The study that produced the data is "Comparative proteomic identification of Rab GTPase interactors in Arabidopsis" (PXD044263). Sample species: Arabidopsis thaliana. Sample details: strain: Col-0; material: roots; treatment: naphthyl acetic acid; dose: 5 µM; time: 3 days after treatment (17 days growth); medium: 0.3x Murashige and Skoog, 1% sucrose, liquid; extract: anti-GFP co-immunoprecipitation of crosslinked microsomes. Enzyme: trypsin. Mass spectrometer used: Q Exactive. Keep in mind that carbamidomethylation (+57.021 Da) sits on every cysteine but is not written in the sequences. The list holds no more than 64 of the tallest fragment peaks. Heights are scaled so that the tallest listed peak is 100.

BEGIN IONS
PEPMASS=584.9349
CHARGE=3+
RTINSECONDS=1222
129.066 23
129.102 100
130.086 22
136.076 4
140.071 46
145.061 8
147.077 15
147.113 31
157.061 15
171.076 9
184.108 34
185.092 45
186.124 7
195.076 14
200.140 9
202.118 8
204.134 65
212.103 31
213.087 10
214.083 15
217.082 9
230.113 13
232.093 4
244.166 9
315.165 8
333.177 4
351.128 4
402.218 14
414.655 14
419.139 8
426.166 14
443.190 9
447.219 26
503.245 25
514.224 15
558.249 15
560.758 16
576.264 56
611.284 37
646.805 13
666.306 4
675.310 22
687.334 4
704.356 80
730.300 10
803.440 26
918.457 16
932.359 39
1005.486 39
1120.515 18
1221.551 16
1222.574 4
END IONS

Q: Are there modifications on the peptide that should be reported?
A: No, there is none to report.

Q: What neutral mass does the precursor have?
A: It comes to 1751.783 Da, via (m/z − 1.00728) × 3.

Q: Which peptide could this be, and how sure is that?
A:
  QTSSGATDSDVKENEGK (0.99)

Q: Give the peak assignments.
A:
- 129.066: internal GA
- 129.102: y1-H2O
- 130.086: y1-NH3
- 145.061: internal SG
- 147.113: y1
- 186.124: y2-H2O
- 202.118: a2
- 204.134: y2
- 212.103: b2-H2O
- 213.087: b2-NH3
- 214.083: internal SSG-H2O
- 217.082: internal TD
- 230.113: b2
- 232.093: internal SSG
- 315.165: y3-H2O
- 333.177: y3
- 402.218: y7(2+)
- 419.139: internal TDSD
- 443.190: b5-H2O
- 447.219: y4
- 503.245: y9(2+)
- 514.224: b6-H2O
- 558.249: y5-H2O
- 560.758: y10(2+)
- 576.264: y5
- 611.284: y11(2+)
- 646.805: y12(2+)
- 666.306: y13-H2O(2+)
- 675.310: y13(2+)
- 687.334: y6-NH3
- 704.356: y6
- 730.300: b8-H2O
- 918.457: y8
- 932.359: b10-H2O
- 1005.486: y9
- 1120.515: y10
- 1221.551: y11